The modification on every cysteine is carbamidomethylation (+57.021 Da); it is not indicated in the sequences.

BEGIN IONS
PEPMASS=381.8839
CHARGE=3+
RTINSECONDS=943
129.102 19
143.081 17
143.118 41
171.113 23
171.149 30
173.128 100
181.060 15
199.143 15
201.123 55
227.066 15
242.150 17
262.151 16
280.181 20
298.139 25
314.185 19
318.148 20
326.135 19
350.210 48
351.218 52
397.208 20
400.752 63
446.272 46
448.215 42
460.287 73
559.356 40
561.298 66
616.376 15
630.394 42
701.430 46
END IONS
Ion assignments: {"460.29": "y4", "400.75": "y8++", "351.22": "y7++", "701.43": "y7", "630.39": "y6", "559.36": "y5", "280.18": "y5++", "326.14": "b3-H2O", "129.10": "y1-H2O", "314.19": "int ANK", "242.15": "int VAA", "227.07": "b2-H2O"}
Match: EDVVAAVANKK, 99%
Mods: none | Monoisotopic mass: 1142.6295 Da | Intensity explained: 42% | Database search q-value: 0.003 | Precursor neutral mass: 1142.630 Da | Order taken from the database: E1-V3, A8-K11

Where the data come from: Recorded for this sample: material: biological traces on historical clothing; extract: SDS-PAGE single band, trypsin digest. The peptides come from proteins digested with trypsin. Mass spectrometer used: Orbitrap Astral.